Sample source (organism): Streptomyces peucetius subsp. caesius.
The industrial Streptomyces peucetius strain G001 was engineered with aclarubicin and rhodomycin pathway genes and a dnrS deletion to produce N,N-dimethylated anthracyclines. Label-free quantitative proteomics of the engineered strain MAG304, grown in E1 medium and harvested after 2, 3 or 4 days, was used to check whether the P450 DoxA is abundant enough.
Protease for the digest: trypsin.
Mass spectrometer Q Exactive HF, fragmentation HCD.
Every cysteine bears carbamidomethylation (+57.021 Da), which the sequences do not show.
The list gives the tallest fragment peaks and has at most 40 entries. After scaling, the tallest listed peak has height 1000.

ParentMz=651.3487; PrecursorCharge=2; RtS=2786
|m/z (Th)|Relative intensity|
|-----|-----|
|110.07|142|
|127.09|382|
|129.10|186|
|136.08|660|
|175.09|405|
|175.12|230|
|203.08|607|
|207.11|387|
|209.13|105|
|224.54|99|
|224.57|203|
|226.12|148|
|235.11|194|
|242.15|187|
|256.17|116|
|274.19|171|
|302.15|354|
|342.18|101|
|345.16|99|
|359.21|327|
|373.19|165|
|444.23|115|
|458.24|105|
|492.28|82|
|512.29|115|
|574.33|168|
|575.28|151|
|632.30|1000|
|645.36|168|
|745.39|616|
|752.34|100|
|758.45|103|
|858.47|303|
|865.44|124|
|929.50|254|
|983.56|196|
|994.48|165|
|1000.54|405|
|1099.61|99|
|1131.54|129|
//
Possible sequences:
  AMVAALLGSEPSR | 0.99
Error: +1.5 ppm
Matched intensity: 56%
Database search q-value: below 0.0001
Protein's organism: Streptomyces peucetius
Precursor neutral mass: 1300.683 Da
Order not shown by the fragments: A1-M2, S9-E10, P11-S12
Fragment matches: y_1 175.12, y_3 359.21, y_5 575.28, y_6 632.30, y_7 745.39, y_8 858.47, y_9 929.50, y_10 1000.54, y_11 1099.61, b_2 203.08, b_3 302.15, b_4 373.19, b_5 444.23, y_3-NH3 342.18, a_2 175.09, VAA internal 242.15, AAL internal 256.17